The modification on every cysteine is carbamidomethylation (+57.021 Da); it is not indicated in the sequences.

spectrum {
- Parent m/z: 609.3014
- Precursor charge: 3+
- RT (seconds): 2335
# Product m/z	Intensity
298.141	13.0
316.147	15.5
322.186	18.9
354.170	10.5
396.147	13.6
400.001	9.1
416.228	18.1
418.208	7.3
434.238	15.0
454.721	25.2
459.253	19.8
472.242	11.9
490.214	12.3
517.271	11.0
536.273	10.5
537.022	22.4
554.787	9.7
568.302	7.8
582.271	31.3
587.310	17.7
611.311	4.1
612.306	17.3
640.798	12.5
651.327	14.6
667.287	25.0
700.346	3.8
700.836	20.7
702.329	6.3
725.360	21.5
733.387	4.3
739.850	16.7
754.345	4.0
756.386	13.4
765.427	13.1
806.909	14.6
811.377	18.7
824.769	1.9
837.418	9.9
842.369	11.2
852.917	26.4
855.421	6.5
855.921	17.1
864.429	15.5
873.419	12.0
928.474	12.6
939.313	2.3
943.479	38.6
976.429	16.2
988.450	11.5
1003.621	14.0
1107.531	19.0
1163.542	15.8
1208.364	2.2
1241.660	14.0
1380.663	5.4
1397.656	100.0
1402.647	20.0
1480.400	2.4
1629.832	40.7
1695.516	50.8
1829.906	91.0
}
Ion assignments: 322.186 y2+, 459.253 y3+, 702.329 y5+, 943.479 y7+, 472.242 y7++, 1163.542 y9+, 1397.656 y11+, 316.147 b3+, 298.141 b3-H2O+, 1107.531 b10-NH3+
Candidates:
1. VTDLSFGYQINEHFR (99%)
Chemical formula: C83H120N22O25; Theoretical neutral mass: 1824.8795 Da; Intensity explained: 24%; Bonds covered: 7 of 14; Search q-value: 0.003; Protein match: Iron complex outermembrane recepter protein (SAMN05444388_101451, A0A1M5GK54); Location: 866-880; Species: Flavobacterium johnsoniae; Precursor neutral mass: 1824.882 Da; Specificity: one end was not made by the enzyme; Residues the ladder does not order: V1-D3, S5-F6, G7-Y8, Q9-I10, N11-E12, F14-R15

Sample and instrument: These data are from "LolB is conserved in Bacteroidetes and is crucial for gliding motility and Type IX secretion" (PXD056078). The sample material stems from Flavobacterium johnsoniae. The sample was digested using trypsin. Data were collected on timsTOF Pro.